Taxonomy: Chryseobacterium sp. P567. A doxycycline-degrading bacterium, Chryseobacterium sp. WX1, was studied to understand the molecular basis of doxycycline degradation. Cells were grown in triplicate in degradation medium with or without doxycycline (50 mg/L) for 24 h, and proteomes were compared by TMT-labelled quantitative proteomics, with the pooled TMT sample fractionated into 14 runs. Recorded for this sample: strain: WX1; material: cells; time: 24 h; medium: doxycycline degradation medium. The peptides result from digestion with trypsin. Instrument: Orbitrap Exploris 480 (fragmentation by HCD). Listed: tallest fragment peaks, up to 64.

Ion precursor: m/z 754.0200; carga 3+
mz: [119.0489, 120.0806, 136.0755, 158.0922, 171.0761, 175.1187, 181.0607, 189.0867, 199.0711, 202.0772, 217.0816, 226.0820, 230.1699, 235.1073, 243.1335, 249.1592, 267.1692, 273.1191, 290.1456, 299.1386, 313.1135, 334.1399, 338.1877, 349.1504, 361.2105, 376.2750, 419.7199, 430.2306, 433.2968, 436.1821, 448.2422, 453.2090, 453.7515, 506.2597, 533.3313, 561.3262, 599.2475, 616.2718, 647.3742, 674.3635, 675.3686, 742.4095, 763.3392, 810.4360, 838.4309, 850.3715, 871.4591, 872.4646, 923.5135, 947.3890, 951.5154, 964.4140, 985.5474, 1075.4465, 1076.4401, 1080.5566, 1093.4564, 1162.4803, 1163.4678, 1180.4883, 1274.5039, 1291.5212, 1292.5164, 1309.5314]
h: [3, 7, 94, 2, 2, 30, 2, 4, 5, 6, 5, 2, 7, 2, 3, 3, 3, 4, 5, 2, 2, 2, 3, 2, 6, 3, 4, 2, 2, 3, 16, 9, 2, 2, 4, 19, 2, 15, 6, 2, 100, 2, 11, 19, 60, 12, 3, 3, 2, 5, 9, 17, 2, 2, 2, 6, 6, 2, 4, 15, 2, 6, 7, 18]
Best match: (tmt)-MSINYIESENSFYYDR [0.99]
Modifications: a TMT 6/10/11-plex tag on the N-terminus
Molecular formula: C98[13C]4H147N22[15N]O33S
Precursor mass error: +1.1 ppm
Matched intensity: 90%
Backbone bonds with an ion: 15 of 15
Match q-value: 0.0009
Measured neutral mass: 2259.038 Da
Annotated peaks:
  120.08 imm(F)
  136.08 imm(Y)
  158.09 y1-NH3
  175.12 y1
  189.09 int. ES-CO
  199.07 int. ES-H2O
  217.08 int. ES
  230.17 intact tag
  235.11 int. SF
  243.13 int. IE
  273.12 y2-NH3
  290.15 y2
  349.15 int. NSF
  361.21 b1
  430.23 b2-H2O
  436.18 y3-NH3
  448.24 b2
  453.21 y3
  533.33 a3
  561.33 b3
  599.25 y4-NH3
  616.27 y4
  647.37 a4
  675.37 b4
  763.34 y5
  810.44 a5
  838.43 b5
  850.37 y6
  947.39 y7-NH3
  951.52 b6
  964.41 y7
  1075.45 y8-H2O
  1076.44 y8-NH3
  1080.56 b7
  1093.46 y8
  1162.48 y9-H2O
  1163.47 y9-NH3
  1180.49 y9
  1291.52 y10-H2O
  1292.52 y10-H2O 13C
  1309.53 y10